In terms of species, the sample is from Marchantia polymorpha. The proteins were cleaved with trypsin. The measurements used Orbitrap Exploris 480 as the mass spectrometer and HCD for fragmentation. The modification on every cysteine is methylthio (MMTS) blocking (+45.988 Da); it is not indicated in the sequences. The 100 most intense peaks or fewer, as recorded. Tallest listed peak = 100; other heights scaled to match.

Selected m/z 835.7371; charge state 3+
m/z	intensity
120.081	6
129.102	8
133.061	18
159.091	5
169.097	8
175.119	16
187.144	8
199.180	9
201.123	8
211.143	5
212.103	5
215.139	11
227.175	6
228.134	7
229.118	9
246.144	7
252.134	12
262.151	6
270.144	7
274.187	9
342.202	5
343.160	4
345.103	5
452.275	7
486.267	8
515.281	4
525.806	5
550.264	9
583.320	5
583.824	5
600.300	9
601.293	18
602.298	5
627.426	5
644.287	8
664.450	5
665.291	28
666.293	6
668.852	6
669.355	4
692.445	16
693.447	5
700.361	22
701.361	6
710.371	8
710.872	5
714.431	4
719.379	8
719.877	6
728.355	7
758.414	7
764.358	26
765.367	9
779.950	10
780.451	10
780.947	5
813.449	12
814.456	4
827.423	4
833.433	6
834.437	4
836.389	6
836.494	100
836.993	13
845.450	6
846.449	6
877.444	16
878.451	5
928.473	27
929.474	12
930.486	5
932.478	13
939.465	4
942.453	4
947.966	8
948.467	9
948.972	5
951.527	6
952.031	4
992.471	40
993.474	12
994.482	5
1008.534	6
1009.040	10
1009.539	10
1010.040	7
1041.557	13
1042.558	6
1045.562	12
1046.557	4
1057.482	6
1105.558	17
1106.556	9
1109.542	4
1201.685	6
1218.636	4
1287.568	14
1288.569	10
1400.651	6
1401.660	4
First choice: LNKEDQVDDTELLDLVDM(ox)EVR (prob. 99%)
PTMs: oxidation on M18; Monoisotopic mass: 2504.1952 Da; Precursor mass error: -2.3 ppm; Cleavages seen: 15 of 20; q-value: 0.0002; Measured neutral mass: 2504.189 Da; Stretches of unproven order: L1-N2, K3-D5, T10-E11, M18-E19
Peak identities:
ion	m/z
y1	175.119
b2	228.134
y2	274.187
int(LLD)	342.202
int(DQV)	343.160
y4-CH4SO	486.267
y4	550.264
b5	600.300
y5-CH4SO	601.293
y5-CH4SO isotope	602.298
b11++	644.287
y5	665.291
y5 isotope	666.293
a6	700.361
a6 isotope	701.361
b6	728.355
y6	764.358
y6 isotope	765.367
y7-CH4SO	813.449
y7-CH4SO isotope	814.456
b7	827.423
y7	877.444
y7 isotope	878.451
y8-CH4SO	928.473
y8-CH4SO isotope	929.474
b8	942.453
y8	992.471
y8 isotope	993.474
y8 2nd isotope	994.482
y9-CH4SO	1041.557
y9-CH4SO isotope	1042.558
b9	1057.482
y9	1105.558
y9 isotope	1106.556
y10	1218.636
b11	1287.568
b11 isotope	1288.569
b12	1400.651
b12 isotope	1401.660